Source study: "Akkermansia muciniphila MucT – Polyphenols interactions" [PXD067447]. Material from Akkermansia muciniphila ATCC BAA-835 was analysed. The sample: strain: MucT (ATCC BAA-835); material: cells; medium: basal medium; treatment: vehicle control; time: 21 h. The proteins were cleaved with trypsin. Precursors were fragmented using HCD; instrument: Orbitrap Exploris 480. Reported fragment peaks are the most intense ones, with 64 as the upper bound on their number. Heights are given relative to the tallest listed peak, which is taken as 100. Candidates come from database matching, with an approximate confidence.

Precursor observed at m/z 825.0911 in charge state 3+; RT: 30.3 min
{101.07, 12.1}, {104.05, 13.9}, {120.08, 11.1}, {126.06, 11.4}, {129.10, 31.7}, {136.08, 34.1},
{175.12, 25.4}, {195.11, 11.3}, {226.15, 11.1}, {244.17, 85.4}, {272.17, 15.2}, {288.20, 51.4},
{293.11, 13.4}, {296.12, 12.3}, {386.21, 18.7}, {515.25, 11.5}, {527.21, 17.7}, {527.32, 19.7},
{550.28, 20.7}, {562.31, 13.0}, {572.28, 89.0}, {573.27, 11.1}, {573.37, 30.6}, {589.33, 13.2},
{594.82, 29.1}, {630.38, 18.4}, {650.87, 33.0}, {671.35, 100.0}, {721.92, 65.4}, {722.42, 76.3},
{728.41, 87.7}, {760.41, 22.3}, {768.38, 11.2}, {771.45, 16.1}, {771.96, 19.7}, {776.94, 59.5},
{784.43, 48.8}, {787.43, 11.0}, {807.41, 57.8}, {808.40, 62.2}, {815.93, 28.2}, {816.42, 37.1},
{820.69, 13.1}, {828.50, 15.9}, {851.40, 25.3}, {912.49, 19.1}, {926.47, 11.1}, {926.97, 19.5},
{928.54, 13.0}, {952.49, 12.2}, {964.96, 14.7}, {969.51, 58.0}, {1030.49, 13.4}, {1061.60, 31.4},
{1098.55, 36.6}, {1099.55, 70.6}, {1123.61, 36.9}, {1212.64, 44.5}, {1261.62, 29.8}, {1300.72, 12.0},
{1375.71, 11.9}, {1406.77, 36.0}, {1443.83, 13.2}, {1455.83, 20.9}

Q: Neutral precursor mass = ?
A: 2472.251 Da, found by subtracting 1.00728 from the m/z and multiplying the difference by 3.

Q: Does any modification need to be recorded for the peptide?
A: Nope.

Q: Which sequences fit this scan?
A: GRLFVGPQEDIYEGQIVGENPR (high)

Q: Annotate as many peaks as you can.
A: 175.12: y(1) | 272.17: y(2) | 386.21: y(3) | 515.25: y(4) | 572.28: y(5) | 671.35: y(6) | 784.43: y(7) | 912.49: y(8) | 969.51: y(9) | 1098.55: y(10) | 1261.62: y(11) | 630.38: b(6) | 1099.55: b(10) | 550.28: b(10)(2+) | 1212.64: b(11) | 1375.71: b(12) | 952.49: y(9)-NH3 | 101.07: immonium Q | 120.08: immonium F | 136.08: immonium Y

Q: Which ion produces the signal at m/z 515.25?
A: m/z 515.25 is assigned as y(4), that is, the last 4 residues (ENPR), charge 1+.